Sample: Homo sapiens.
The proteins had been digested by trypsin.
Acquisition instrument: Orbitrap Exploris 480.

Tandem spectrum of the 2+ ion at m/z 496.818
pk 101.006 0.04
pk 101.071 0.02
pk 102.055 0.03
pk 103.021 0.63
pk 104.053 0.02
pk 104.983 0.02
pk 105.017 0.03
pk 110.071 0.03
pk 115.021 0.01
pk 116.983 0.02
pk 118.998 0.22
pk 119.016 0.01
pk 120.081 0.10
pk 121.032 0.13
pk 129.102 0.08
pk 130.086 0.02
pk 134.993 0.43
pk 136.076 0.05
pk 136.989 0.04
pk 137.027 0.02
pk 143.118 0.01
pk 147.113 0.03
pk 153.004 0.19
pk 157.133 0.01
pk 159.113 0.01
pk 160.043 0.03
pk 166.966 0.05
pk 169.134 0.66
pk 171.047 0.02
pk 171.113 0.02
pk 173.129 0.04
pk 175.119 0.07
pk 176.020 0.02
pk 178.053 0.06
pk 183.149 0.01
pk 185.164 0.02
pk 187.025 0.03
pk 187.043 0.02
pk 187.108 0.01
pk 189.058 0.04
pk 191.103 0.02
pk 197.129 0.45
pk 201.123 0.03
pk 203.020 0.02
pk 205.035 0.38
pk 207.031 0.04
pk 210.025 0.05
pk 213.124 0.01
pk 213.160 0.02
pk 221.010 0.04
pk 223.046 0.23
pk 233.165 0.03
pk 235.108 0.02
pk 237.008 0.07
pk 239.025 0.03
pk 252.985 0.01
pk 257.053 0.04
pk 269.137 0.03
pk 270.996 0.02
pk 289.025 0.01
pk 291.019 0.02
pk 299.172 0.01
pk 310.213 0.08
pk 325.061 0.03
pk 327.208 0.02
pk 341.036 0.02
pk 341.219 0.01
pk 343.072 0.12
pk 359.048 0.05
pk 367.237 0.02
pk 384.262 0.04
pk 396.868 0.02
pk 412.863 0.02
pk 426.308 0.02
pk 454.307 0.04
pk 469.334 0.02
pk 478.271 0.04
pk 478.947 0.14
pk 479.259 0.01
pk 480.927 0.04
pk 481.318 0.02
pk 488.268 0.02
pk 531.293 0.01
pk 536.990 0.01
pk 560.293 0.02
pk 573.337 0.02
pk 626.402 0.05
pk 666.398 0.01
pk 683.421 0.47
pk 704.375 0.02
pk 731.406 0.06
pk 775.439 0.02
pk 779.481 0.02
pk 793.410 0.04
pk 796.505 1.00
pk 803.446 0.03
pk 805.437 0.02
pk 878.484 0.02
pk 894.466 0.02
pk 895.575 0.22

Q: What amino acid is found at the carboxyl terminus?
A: R (arginine).

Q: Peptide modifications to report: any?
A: The answer is no.

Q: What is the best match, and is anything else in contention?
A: PVLGQPIIR
How sure: 0.98

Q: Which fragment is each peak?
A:
| m/z | ion |
|---|---|
| 796.505 | y_7 |
| 169.134 | a_2 |
| 683.421 | y_6 |
| 197.129 | b_2 |
| 895.575 | y_8 |
| 310.213 | b_3 |
| 175.119 | y_1 |
| 626.402 | y_5 |
| 384.262 | y_3-NH3 |
| 478.271 | b_5-NH3 |
| 779.481 | y_7-NH3 |
| 101.071 | imm Q |
| 185.164 | internal VL-CO |
| 481.318 | y_4-NH3 |
| 367.237 | b_4 |
| 213.160 | internal VL |
| 171.113 | internal LG |
| 666.398 | y_6-NH3 |
| 299.172 | internal LGQ |
| 143.118 | internal LG-CO |

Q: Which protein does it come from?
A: Mesothelin (MSLN, Q13421), residues 253 to 261.